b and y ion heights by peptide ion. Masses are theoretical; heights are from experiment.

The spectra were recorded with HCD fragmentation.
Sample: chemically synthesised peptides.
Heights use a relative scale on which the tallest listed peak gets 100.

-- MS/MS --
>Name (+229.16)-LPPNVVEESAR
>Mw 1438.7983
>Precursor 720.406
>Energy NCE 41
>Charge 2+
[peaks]
mz 175.119, y 25, ion y(1)
mz 246.156, y 5, ion y(2)
mz 333.188, y 23, ion y(3)
mz 343.254, y 60, ion b(1)
mz 440.307, y 4, ion b(2)
mz 462.231, y 21, ion y(4)
mz 500.757, y 6, ion y(9)(2+)
mz 549.283, y 18, ion y(10)(2+)
mz 591.273, y 15, ion y(5)
mz 651.403, y 18, ion b(4)
mz 690.342, y 19, ion y(6)
mz 750.471, y 11, ion b(5)
mz 789.410, y 13, ion y(7)
mz 849.540, y 3, ion b(6)
mz 903.453, y 20, ion y(8)
mz 978.582, y 1, ion b(7)
mz 1000.506, y 37, ion y(9)
mz 1097.559, y 100, ion y(10)

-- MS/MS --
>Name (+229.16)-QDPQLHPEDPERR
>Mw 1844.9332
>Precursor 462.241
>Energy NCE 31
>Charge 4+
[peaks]
mz 166.114, y 7, ion y(2)(2+)
mz 175.119, y 6, ion y(1)
mz 279.161, y 100, ion y(4)(2+)
mz 331.220, y 3, ion y(2)
mz 336.675, y 2, ion y(5)(2+)
mz 345.837, y 2, ion y(8)(3+)
mz 358.229, y 3, ion b(1)
mz 449.723, y 28, ion y(7)(2+)
mz 458.569, y 14, ion y(11)(3+)
mz 473.256, y 42, ion b(2)
mz 474.759, y 7, ion b(6)(2+)
mz 518.252, y 9, ion y(8)(2+)
mz 557.315, y 5, ion y(4)
mz 570.308, y 2, ion b(3)
mz 574.794, y 8, ion y(9)(2+)
mz 587.806, y 2, ion b(8)(2+)
mz 638.823, y 3, ion y(10)(2+)
mz 645.320, y 23, ion b(9)(2+)
mz 687.350, y 1, ion y(11)(2+)
mz 698.367, y 11, ion b(4)
mz 811.451, y 15, ion b(5)
mz 898.438, y 2, ion y(7)
mz 948.510, y 4, ion b(6)

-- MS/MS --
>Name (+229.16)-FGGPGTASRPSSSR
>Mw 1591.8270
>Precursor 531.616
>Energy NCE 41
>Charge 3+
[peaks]
mz 175.119, y 46, ion y(1)
mz 262.151, y 6, ion y(2)
mz 267.138, y 10, ion y(5)(2+)
mz 345.188, y 4, ion y(6)(2+)
mz 349.183, y 5, ion y(3)
mz 377.239, y 14, ion b(1)
mz 388.704, y 4, ion y(7)(2+)
mz 424.223, y 3, ion y(8)(2+)
mz 434.260, y 13, ion b(2)
mz 436.215, y 12, ion y(4)
mz 474.746, y 2, ion y(9)(2+)
mz 491.282, y 78, ion b(3)
mz 503.257, y 6, ion y(10)(2+)
mz 530.790, y 15, ion b(9)(2+)
mz 533.268, y 100, ion y(5)
mz 551.784, y 8, ion y(11)(2+)
mz 580.294, y 7, ion y(12)(2+)
mz 588.334, y 2, ion b(4)
mz 608.805, y 34, ion y(13)(2+)
mz 622.833, y 1, ion b(11)(2+)
mz 645.356, y 34, ion b(5)
mz 666.349, y 4, ion b(12)(2+)
mz 709.865, y 17, ion b(13)(2+)
mz 746.403, y 17, ion b(6)
mz 817.441, y 6, ion b(7)
mz 904.473, y 5, ion b(8)

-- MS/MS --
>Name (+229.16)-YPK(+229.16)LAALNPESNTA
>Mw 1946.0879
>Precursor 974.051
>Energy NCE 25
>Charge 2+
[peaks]
mz 393.234, y 24, ion b(1)
mz 608.397, y 9, ion b(7)(2+)
mz 618.273, y 45, ion y(6)
mz 665.418, y 46, ion b(8)(2+)
mz 713.945, y 4, ion b(9)(2+)
mz 732.316, y 11, ion y(7)
mz 777.938, y 9, ion y(13)(2+)
mz 778.466, y 53, ion b(10)(2+)
mz 821.982, y 32, ion b(11)(2+)
mz 847.544, y 4, ion b(3)
mz 879.004, y 56, ion b(12)(2+)
mz 916.437, y 3, ion y(9)
mz 929.527, y 100, ion b(13)(2+)
mz 960.628, y 4, ion b(4)
mz 1031.665, y 9, ion b(5)
mz 1102.703, y 7, ion b(6)
mz 1215.786, y 16, ion b(7)
mz 1329.829, y 36, ion b(8)
mz 1554.869, y 9, ion y(13)

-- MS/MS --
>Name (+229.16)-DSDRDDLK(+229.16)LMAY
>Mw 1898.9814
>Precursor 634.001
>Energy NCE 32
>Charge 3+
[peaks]
mz 467.209, y 100, ion b(6)(2+)
mz 547.256, y 25, ion b(3)
mz 677.374, y 50, ion y(9)(2+)
mz 778.403, y 25, ion y(11)(2+)
mz 967.585, y 25, ion y(6)

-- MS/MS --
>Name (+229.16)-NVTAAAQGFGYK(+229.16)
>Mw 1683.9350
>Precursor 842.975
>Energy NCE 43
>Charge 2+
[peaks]
mz 344.213, y 100, ion b(1)
mz 376.276, y 33, ion y(1)
mz 443.282, y 38, ion b(2)
mz 539.339, y 10, ion y(2)
mz 544.329, y 41, ion b(3)
mz 596.361, y 18, ion y(3)
mz 615.366, y 40, ion b(4)
mz 686.403, y 32, ion b(5)
mz 743.429, y 7, ion y(4)
mz 757.441, y 15, ion b(6)
mz 800.450, y 12, ion y(5)
mz 885.499, y 5, ion b(7)
mz 928.509, y 3, ion y(6)
mz 942.521, y 3, ion b(8)
mz 999.546, y 4, ion y(7)
mz 1070.583, y 3, ion y(8)
mz 1141.620, y 2, ion y(9)

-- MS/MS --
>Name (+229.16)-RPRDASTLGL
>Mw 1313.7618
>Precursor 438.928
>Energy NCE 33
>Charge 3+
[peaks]
mz 132.102, y 62, ion y(1)
mz 189.123, y 76, ion y(2)
mz 193.639, y 1, ion b(1)(2+)
mz 302.207, y 3, ion y(3)
mz 320.216, y 7, ion b(3)(2+)
mz 377.730, y 20, ion b(4)(2+)
mz 386.271, y 4, ion b(1)
mz 413.248, y 4, ion b(5)(2+)
mz 456.764, y 7, ion b(6)(2+)
mz 507.288, y 69, ion b(7)(2+)
mz 561.324, y 2, ion y(6)
mz 563.830, y 59, ion b(8)(2+)
mz 592.341, y 100, ion b(9)(2+)
mz 1013.569, y 1, ion b(7)

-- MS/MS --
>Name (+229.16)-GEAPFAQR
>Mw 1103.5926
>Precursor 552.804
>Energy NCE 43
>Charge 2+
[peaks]
mz 175.119, y 61, ion y(1)
mz 287.192, y 11, ion b(1)
mz 303.178, y 7, ion y(2)
mz 374.215, y 6, ion y(3)
mz 416.234, y 50, ion b(2)
mz 487.271, y 100, ion b(3)
mz 521.283, y 2, ion y(4)
mz 584.324, y 14, ion b(4)
mz 618.336, y 18, ion y(5)
mz 689.373, y 27, ion y(6)
mz 731.393, y 36, ion b(5)
mz 802.430, y 13, ion b(6)
mz 818.416, y 3, ion y(7)

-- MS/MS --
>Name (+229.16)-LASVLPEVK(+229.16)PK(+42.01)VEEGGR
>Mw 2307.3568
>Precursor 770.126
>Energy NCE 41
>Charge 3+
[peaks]
mz 175.119, y 37, ion y(1)
mz 232.140, y 4, ion y(2)
mz 289.162, y 46, ion y(3)
mz 343.254, y 82, ion b(1)
mz 414.291, y 44, ion b(2)
mz 418.204, y 32, ion y(4)
mz 501.323, y 100, ion b(3)
mz 547.247, y 11, ion y(5)
mz 600.392, y 93, ion b(4)
mz 635.869, y 9, ion y(9)(2+)
mz 646.315, y 11, ion y(6)
mz 685.404, y 15, ion y(10)(2+)
mz 698.452, y 21, ion b(9)(2+)
mz 713.476, y 66, ion b(5)
mz 798.451, y 39, ion y(12)(2+)
mz 816.421, y 11, ion y(7)
mz 832.032, y 5, ion b(11)(2+)
mz 854.993, y 9, ion y(13)(2+)
mz 913.474, y 68, ion y(8)
mz 939.571, y 12, ion b(7)
mz 946.087, y 4, ion b(13)(2+)
mz 983.562, y 7, ion y(16)(2+)
mz 1038.640, y 4, ion b(8)
mz 1067.630, y 7, ion b(16)(2+)
mz 1270.732, y 10, ion y(9)
mz 1498.843, y 4, ion y(11)
mz 1595.895, y 18, ion y(12)

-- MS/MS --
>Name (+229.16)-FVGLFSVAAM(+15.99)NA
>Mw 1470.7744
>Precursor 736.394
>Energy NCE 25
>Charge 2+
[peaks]
mz 204.098, y 39, ion y(2)
mz 351.133, y 67, ion y(3)
mz 422.170, y 29, ion y(4)
mz 493.208, y 17, ion y(5)
mz 646.413, y 20, ion b(4)
mz 793.481, y 38, ion b(5)
mz 880.513, y 39, ion b(6)
mz 979.581, y 64, ion b(7)
mz 1050.619, y 100, ion b(8)
mz 1121.656, y 86, ion b(9)
mz 1268.691, y 21, ion b(10)

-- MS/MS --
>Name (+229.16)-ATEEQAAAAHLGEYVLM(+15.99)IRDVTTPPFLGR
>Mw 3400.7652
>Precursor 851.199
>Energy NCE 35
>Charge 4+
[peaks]
mz 175.119, y 22, ion y(1)
mz 232.140, y 4, ion y(2)
mz 301.207, y 10, ion b(1)
mz 343.703, y 3, ion y(6)(2+)
mz 531.298, y 17, ion b(3)
mz 589.346, y 5, ion y(5)
mz 605.307, y 60, ion b(10)(2+)
mz 660.340, y 24, ion b(4)
mz 661.849, y 24, ion b(11)(2+)
mz 686.398, y 24, ion y(6)
mz 690.359, y 9, ion b(12)(2+)
mz 754.881, y 11, ion b(13)(2+)
mz 777.416, y 12, ion y(20)(3+)
mz 787.446, y 18, ion y(7)
mz 788.399, y 29, ion b(5)
mz 816.451, y 17, ion y(14)(2+)
mz 859.436, y 28, ion b(6)
mz 865.985, y 7, ion y(15)(2+)
mz 872.449, y 9, ion b(22)(3+)
mz 885.947, y 6, ion b(15)(2+)
mz 888.494, y 13, ion y(8)
mz 930.473, y 40, ion b(7)
mz 947.516, y 11, ion y(16)(2+)
mz 987.562, y 20, ion y(9)
mz 1001.510, y 52, ion b(8)
mz 1012.038, y 6, ion y(17)(2+)
mz 1040.548, y 50, ion y(18)(2+)
mz 1057.551, y 7, ion b(27)(3+)
mz 1072.547, y 100, ion b(9)
mz 1097.090, y 24, ion y(19)(2+)
mz 1102.589, y 10, ion y(10)
mz 1165.620, y 13, ion y(20)(2+)
mz 1201.138, y 7, ion y(21)(2+)

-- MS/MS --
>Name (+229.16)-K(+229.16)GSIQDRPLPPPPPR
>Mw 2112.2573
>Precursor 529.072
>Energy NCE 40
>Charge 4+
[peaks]
mz 175.119, y 33, ion y(1)
mz 233.642, y 2, ion y(4)(2+)
mz 272.172, y 5, ion y(2)
mz 282.169, y 7, ion y(5)(2+)
mz 330.695, y 7, ion y(6)(2+)
mz 366.244, y 10, ion b(3)(2+)
mz 369.224, y 7, ion y(3)
mz 415.256, y 19, ion b(7)(3+)
mz 422.786, y 12, ion b(4)(2+)
mz 447.607, y 5, ion b(8)(3+)
mz 466.277, y 21, ion y(4)
mz 485.301, y 100, ion b(9)(3+)
mz 486.816, y 14, ion b(5)(2+)
mz 513.814, y 10, ion y(9)(2+)
mz 517.652, y 24, ion b(10)(3+)
mz 544.329, y 29, ion b(6)(2+)
mz 550.003, y 14, ion b(11)(3+)
mz 563.330, y 21, ion y(5)
mz 582.354, y 2, ion b(12)(3+)
mz 660.383, y 26, ion y(6)
mz 727.448, y 2, ion b(9)(2+)
mz 763.926, y 5, ion y(14)(2+)
mz 870.520, y 17, ion y(8)

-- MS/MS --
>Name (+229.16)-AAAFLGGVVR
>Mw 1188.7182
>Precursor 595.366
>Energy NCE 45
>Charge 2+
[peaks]
mz 175.119, y 100, ion y(1)
mz 274.187, y 7, ion y(2)
mz 301.207, y 46, ion b(1)
mz 372.244, y 27, ion b(2)
mz 373.256, y 5, ion y(3)
mz 430.277, y 3, ion y(4)
mz 443.282, y 45, ion b(3)
mz 487.299, y 9, ion y(5)
mz 590.350, y 55, ion b(4)
mz 600.383, y 7, ion y(6)
mz 703.434, y 12, ion b(5)
mz 747.451, y 5, ion y(7)
mz 760.456, y 16, ion b(6)
mz 817.477, y 31, ion b(7)
mz 818.488, y 18, ion y(8)
mz 889.525, y 9, ion y(9)
mz 916.545, y 3, ion b(8)

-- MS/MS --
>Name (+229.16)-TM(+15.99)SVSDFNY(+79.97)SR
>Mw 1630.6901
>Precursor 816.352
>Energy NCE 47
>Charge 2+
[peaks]
mz 175.119, y 97, ion y(1)
mz 262.151, y 26, ion y(2)
mz 331.218, y 57, ion b(1)
mz 478.253, y 6, ion b(2)
mz 565.285, y 7, ion b(3)
mz 619.224, y 13, ion y(4)
mz 664.354, y 3, ion b(4)
mz 766.292, y 100, ion y(5)
mz 866.413, y 8, ion b(6)
mz 881.319, y 15, ion y(6)
mz 968.351, y 12, ion y(7)
mz 1067.419, y 14, ion y(8)
mz 1154.451, y 7, ion y(9)